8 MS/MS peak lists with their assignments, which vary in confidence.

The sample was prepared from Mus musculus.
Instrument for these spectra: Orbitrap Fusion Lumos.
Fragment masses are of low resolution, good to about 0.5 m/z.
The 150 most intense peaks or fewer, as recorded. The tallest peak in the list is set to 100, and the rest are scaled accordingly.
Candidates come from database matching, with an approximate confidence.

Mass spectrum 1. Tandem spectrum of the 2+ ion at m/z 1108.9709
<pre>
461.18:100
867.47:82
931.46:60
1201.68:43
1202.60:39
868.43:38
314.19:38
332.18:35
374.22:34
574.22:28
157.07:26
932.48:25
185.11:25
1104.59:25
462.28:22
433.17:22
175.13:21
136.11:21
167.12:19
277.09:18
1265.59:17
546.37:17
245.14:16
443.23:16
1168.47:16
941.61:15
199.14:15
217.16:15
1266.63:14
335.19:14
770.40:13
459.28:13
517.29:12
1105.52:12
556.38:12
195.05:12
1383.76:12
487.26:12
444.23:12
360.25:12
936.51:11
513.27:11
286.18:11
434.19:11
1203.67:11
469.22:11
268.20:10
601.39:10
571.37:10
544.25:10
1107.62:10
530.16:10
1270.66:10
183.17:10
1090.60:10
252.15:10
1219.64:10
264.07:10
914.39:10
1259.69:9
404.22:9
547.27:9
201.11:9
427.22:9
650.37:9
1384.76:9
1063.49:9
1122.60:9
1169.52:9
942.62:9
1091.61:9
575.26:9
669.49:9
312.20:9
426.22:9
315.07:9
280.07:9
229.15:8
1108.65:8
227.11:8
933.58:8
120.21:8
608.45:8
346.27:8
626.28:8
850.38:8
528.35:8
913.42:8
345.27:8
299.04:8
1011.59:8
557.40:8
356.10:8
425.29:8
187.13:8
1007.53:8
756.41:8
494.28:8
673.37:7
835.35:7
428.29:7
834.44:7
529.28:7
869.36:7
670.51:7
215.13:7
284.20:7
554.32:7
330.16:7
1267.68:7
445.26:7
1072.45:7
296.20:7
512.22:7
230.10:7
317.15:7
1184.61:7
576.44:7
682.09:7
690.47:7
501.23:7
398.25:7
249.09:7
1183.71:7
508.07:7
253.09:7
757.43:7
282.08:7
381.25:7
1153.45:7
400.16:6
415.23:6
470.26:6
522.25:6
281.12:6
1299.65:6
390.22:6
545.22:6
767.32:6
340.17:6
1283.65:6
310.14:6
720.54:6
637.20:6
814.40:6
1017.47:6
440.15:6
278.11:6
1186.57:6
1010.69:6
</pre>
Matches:
- SPFEIIS[+79.9663]PPAS[+79.9663]PPEM[+15.9949]TGQR (98%)
Explained intensity: 30%; Bond coverage: 8 of 18; Protein: Microtubule-associated protein 1A (Map1a, Q9QYR6); Location: 1762-1780; Order not fixed by the main ion series: S1-P2, E4-I5, I6-P9, A10-S11, P13-T16, G17-Q18
Matched peaks:
461.18 b_4+ or y_4+
931.46 y_8+
314.19 b_3-H2O+
332.18 b_3+
574.22 b_5+
157.07 a_2+ or y_1-H2O+
932.48 y_8+ isotope
185.11 b_2+
433.17 a_4+
175.13 y_1+
167.12 b_2-H2O+
1265.59 y_12-H3PO4+
546.37 a_5+
443.23 b_4-H2O+ or y_4-H2O+
1168.47 y_11-H3PO4+
556.38 b_5-H2O+
360.25 y_3+
286.18 y_2-NH3+
914.39 y_8-NH3+
1169.52 y_10+
575.26 b_5+ isotope
120.21 F immonium
913.42 y_8-H2O+
756.41 b_7-H3PO4+
834.44 y_7+

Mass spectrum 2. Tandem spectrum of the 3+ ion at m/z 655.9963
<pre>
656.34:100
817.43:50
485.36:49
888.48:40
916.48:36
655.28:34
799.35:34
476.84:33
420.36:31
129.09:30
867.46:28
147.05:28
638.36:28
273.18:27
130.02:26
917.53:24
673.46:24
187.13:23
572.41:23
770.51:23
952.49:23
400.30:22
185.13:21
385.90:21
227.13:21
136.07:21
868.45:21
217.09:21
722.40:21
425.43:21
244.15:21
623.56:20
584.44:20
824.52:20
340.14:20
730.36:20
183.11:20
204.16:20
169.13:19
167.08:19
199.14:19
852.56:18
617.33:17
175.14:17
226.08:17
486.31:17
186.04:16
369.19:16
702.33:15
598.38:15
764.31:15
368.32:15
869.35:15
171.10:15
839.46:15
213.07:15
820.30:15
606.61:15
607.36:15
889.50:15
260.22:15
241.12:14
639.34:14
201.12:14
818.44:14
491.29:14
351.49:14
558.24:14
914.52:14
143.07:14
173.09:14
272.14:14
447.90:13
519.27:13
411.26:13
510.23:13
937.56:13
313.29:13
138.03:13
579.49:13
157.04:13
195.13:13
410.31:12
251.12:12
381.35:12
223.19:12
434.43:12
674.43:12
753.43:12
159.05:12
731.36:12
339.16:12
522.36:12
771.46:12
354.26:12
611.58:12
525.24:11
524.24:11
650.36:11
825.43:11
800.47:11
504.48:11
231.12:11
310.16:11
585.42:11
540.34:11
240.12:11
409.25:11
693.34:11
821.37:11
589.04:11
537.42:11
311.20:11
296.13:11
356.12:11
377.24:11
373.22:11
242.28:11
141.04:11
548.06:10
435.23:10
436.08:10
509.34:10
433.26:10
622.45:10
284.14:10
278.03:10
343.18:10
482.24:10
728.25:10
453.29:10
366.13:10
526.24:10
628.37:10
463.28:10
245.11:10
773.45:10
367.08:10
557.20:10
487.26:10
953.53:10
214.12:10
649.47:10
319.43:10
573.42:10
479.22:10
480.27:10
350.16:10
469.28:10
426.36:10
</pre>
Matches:
- M[+15.9949]ERPSISVIS[+79.9663]PTSPGALK (98%)
Explained intensity: 19%; Bond coverage: 12 of 17; Protein: Regulating synaptic membrane exocytosis protein 1 (Rims1, Q99NE5); Location: 554-571; Order not fixed by the main ion series: M1-R3, P4-S5, P14-A16
Matched peaks:
817.43 b_7+
485.36 y_5+
916.48 b_8+
147.05 y_1+
917.53 b_8+ isotope
673.46 y_7+
572.41 y_6+
770.51 y_8+
623.56 parent-H3PO4+++
730.36 b_6+
617.33 b_5+
486.31 y_5+ isotope
598.38 b_11-H3PO4++
260.22 y_2+
937.56 y_9+
313.29 y_3-H2O+
674.43 y_7+ isotope
753.43 y_8-NH3+
731.36 b_6+ isotope
771.46 y_8+ isotope
433.26 b_3+
573.42 y_6+ isotope
469.28 y_9++

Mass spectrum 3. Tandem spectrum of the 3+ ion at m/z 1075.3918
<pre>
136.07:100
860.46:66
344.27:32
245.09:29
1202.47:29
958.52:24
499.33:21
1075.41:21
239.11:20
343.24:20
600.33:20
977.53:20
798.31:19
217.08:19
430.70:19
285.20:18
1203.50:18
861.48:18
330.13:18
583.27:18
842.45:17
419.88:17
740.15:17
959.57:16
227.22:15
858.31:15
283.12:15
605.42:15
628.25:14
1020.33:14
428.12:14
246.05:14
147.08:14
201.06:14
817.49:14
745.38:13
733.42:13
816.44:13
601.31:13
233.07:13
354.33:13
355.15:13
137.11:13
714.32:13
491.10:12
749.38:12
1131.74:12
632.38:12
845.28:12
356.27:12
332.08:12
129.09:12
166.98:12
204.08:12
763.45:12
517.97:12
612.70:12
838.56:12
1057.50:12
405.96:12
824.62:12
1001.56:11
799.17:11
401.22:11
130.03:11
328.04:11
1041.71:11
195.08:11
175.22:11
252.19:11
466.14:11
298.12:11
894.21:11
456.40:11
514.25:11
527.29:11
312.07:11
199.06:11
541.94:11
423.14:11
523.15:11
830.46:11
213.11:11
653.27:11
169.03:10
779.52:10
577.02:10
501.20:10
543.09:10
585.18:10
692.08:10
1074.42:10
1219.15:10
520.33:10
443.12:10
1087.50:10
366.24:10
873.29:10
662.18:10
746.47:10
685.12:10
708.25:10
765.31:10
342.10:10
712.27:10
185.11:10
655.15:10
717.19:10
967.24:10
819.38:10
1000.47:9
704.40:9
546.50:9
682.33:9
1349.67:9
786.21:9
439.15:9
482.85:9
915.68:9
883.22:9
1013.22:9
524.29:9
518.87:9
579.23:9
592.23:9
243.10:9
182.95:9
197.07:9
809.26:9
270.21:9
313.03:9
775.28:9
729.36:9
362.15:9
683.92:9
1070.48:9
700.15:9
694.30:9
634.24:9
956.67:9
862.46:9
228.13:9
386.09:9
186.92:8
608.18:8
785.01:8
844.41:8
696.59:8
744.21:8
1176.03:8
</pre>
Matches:
- DEVFHTDQDDPS[+79.9663]S[+79.9663]S[+79.9663]DDEGM[+15.9949]PYTRPVK at M+1 (98%)
Explained intensity: 26%; Bond coverage: 14 of 25; Protein: WD repeat-containing protein 44 (Wdr44, Q6NVE8); Location: 461-486; Order not fixed by the main ion series: D1-E2, F4-H5, Q8-D9, P11-S13, S14-D15, D16-M19, Y21-T22, P24-V25
Matched peaks:
136.07 Y immonium
860.46 y_7+
344.27 b_3+
245.09 b_2+
1202.47 b_10+
958.52 b_15++
499.33 y_4+
343.24 y_3+
600.33 y_5+ or a_5+
217.08 a_2+
1203.50 b_10+ isotope
861.48 y_7+ isotope
842.45 y_7-H2O+
628.25 b_5+
147.08 y_1+
817.49 b_13++
129.09 y_1-H2O+
763.45 y_6+
1087.50 b_9+
729.36 b_6+
844.41 b_7+

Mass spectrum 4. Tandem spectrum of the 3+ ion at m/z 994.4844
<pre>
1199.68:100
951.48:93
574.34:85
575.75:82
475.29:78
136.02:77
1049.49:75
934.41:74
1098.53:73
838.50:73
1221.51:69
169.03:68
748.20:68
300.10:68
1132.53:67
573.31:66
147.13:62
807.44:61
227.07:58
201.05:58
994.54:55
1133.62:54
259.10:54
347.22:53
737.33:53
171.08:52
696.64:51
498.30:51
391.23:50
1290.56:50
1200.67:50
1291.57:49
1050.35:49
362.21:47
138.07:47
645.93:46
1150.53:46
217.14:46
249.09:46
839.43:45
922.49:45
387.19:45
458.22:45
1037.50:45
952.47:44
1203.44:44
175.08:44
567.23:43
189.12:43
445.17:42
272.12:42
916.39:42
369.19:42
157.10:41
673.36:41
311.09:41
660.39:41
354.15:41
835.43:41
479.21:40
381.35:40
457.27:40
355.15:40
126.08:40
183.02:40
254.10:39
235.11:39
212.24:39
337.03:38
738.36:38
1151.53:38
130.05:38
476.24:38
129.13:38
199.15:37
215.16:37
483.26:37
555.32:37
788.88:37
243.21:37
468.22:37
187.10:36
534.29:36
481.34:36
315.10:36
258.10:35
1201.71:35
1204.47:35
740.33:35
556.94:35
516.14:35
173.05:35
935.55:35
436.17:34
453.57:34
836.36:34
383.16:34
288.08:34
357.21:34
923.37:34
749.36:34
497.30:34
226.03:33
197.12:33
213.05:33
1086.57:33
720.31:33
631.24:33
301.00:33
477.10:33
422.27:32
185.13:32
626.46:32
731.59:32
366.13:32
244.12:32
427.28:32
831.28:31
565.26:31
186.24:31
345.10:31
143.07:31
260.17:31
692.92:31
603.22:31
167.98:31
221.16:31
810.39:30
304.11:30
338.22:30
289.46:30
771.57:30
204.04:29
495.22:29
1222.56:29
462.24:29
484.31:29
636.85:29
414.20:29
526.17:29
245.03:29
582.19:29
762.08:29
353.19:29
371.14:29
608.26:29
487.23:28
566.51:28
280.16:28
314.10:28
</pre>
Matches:
- [-17.0265]-QELEQHSVDTASTSDAVTFITYVQSLK at M+1 (95%)
Explained intensity: 24%; Bond coverage: 17 of 26; Protein: Cytoplasmic dynein 1 heavy chain 1 (Dync1h1, Q9JHU4); Location: 1149-1175; Order not fixed by the main ion series: Q1-L3, Q5-S7, S12-V17
Matched peaks:
1199.68 y_10+
951.48 y_8+
574.34 y_5+
475.29 y_4+
136.02 Y immonium
1049.49 b_9+
934.41 b_8+
1098.53 y_9+
838.50 y_7+
1221.51 b_11+
147.13 y_1+
347.22 y_3+
737.33 y_6+
1200.67 y_10+ isotope
1050.35 b_9+ isotope
1150.53 b_10+
839.43 y_7+ isotope
952.47 y_8+ isotope
354.15 b_3+
835.43 b_7+
1151.53 b_10+ isotope
129.13 y_1-H2O+
483.26 b_4+
935.55 b_8+ isotope
260.17 y_2+
1222.56 b_11+ isotope

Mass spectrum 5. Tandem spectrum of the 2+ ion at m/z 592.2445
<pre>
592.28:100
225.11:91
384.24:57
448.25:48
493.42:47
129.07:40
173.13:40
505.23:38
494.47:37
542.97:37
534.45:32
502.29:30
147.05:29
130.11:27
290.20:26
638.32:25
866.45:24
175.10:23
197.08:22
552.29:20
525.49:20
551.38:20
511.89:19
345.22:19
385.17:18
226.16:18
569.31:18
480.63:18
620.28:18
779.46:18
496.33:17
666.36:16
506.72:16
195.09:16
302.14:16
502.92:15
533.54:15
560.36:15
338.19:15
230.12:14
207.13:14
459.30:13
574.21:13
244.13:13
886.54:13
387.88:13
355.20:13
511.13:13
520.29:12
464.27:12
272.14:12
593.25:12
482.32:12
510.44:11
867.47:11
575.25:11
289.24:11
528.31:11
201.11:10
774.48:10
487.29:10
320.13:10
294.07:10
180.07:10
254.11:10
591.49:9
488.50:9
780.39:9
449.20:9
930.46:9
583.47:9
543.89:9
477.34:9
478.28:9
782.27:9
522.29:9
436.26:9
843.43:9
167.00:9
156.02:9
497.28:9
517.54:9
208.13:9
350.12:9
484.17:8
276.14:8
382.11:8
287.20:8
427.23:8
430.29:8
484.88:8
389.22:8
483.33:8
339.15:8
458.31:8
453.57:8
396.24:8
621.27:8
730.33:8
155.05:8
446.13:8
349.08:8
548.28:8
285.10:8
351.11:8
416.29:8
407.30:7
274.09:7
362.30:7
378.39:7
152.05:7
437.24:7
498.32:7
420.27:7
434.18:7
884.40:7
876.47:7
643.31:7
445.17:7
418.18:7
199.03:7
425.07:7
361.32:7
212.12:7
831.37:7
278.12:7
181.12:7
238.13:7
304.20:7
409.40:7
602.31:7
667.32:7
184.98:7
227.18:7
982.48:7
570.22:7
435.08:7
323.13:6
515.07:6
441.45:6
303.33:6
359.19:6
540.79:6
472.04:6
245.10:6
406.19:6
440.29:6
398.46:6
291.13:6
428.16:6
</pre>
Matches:
- HSLSGSS[+79.9663]PGM[+15.9949]K (98%)
Explained intensity: 20%; Bond coverage: 7 of 10; Protein: Serine/arginine repetitive matrix protein 2 (Srrm2, Q8BTI8); Location: 1413-1423; Order not fixed by the main ion series: H1-S2, S4-G5, P8-G9
Matched peaks:
225.11 b_2+
448.25 y_4+
129.07 y_1-H2O+
542.97 parent-H3PO4++
147.05 y_1+
638.32 b_7-H3PO4+
197.08 a_2+
569.31 b_6+
338.19 b_3+
207.13 b_2-H2O+
464.27 b_5-H2O+
482.32 b_5+
320.13 b_3-H2O+
294.07 y_2+
449.20 y_4+ isotope
583.47 parent-H2O++
407.30 b_4-H2O+
570.22 b_6+ isotope

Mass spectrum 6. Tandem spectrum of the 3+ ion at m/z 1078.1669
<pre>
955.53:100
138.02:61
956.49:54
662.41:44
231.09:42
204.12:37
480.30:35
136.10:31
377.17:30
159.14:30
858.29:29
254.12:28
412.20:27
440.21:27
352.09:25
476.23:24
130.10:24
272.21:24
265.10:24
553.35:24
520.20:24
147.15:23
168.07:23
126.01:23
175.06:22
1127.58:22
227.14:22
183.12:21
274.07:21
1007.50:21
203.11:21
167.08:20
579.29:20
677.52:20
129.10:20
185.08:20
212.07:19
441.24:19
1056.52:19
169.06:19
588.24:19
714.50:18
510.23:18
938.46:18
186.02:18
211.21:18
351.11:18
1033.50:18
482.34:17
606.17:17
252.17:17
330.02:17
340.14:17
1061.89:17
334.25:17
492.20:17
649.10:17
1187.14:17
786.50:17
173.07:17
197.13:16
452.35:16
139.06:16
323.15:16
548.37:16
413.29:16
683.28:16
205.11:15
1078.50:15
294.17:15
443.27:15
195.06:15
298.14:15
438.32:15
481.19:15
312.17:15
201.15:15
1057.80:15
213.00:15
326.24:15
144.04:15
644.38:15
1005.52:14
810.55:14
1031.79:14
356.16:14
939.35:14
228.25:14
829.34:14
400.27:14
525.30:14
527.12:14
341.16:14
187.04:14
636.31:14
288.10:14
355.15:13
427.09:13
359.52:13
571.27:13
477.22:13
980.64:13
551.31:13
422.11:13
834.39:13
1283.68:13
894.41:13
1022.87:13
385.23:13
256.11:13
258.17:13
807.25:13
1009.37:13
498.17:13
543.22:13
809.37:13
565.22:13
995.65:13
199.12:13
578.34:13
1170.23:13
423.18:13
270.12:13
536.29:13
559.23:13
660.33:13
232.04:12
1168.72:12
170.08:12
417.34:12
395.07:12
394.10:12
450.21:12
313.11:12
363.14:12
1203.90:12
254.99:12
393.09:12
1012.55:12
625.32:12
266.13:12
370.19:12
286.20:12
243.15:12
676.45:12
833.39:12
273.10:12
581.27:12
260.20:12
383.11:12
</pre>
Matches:
- SPSWISASM[+15.9949]T[+79.9663]EPLEHAEGVATPPVGEVTEK (25%)
- SPSWISAS[+79.9663]M[+15.9949]TEPLEHAEGVATPPVGEVTEK (20%)
- S[+79.9663]PSWISASM[+15.9949]TEPLEHAEGVATPPVGEVTEK (20%)
- SPSWIS[+79.9663]ASM[+15.9949]TEPLEHAEGVATPPVGEVTEK (15%)
- other (20%)
The site of the modification is ambiguous.
Matched peaks under the best match:
955.53 y_9+
956.49 y_9+ isotope
662.41 y_6+
377.17 y_3+
159.14 W immonium
476.23 y_4+
272.21 b_3+
147.15 y_1+
1127.58 y_11+
185.08 b_2+
1056.52 y_10+
571.27 b_5+
980.64 y_19++
1283.68 y_13+

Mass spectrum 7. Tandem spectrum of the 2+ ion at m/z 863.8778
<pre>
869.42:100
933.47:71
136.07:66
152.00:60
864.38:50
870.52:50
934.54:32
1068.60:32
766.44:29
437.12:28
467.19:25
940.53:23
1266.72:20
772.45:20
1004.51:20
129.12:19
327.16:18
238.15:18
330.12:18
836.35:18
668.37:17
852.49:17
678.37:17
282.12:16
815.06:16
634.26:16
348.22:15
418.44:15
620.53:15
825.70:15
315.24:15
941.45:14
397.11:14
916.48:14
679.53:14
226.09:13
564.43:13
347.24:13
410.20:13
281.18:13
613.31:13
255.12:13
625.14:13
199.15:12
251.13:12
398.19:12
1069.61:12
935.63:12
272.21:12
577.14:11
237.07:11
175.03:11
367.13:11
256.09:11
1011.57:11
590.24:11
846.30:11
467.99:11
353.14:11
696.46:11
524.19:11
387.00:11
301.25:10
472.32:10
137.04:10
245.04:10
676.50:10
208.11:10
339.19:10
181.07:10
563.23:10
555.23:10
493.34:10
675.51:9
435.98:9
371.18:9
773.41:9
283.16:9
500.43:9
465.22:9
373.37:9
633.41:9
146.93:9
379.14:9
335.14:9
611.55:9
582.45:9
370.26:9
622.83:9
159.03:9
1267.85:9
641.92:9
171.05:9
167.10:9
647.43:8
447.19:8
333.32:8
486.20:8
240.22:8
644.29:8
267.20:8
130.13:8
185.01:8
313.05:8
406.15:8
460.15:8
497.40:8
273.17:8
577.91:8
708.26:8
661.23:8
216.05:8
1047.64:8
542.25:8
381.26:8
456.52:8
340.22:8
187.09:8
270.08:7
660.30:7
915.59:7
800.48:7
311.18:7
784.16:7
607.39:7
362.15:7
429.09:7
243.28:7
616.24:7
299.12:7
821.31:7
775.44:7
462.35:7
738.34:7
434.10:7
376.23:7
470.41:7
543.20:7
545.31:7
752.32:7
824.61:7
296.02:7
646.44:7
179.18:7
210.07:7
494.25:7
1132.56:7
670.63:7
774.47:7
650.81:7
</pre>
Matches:
- NTT[+79.9663]PTGAAPPAGM[+15.9949]TSTR (50%)
- NT[+79.9663]TPTGAAPPAGM[+15.9949]TSTR (40%)
- NTTPT[+79.9663]GAAPPAGM[+15.9949]TSTR (10%)
The site of the modification is ambiguous.
Protein: Microtubule-associated protein 4 (Map4, P27546); Location: 845-861
Matched peaks under the best match:
933.47 y_9+
934.54 y_9+ isotope
1266.72 b_14-H3PO4+
1004.51 y_10+
836.35 y_8+
668.37 y_6+
815.06 parent-H3PO4++
634.26 b_6-H2O+
397.11 b_3+
199.15 b_2-NH3+
577.14 b_5-H2O+
175.03 y_1+
696.46 b_8-H3PO4+
379.14 b_3-H2O+
1267.85 b_14-H3PO4+ isotope
497.40 b_5-H3PO4+
216.05 b_2+
915.59 y_9-H2O+
299.12 b_3-H3PO4+
1132.56 y_12+

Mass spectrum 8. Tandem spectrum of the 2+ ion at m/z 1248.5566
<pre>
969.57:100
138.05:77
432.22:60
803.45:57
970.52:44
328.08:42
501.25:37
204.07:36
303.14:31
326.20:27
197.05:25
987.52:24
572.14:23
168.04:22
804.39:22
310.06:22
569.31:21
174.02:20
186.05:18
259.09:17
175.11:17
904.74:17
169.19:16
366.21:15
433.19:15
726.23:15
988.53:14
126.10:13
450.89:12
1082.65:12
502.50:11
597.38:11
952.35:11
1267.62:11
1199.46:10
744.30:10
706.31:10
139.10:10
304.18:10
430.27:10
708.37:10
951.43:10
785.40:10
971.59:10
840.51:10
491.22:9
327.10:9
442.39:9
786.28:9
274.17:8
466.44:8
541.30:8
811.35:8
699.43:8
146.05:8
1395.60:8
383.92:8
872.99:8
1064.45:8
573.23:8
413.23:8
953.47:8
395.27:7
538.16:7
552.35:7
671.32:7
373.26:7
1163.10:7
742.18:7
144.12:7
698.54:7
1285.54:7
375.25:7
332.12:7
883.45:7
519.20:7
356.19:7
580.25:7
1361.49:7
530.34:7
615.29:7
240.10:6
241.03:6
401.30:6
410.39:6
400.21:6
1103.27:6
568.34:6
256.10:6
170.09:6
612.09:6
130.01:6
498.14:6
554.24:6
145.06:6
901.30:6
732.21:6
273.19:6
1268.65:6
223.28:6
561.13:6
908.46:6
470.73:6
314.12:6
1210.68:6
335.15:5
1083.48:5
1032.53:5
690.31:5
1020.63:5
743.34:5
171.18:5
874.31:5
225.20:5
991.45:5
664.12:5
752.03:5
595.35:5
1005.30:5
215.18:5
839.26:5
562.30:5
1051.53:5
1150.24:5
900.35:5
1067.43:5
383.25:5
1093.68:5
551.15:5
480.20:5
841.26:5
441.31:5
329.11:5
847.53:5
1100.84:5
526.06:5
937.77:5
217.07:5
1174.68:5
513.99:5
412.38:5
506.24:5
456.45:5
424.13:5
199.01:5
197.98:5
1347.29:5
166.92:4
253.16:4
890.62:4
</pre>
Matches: unidentified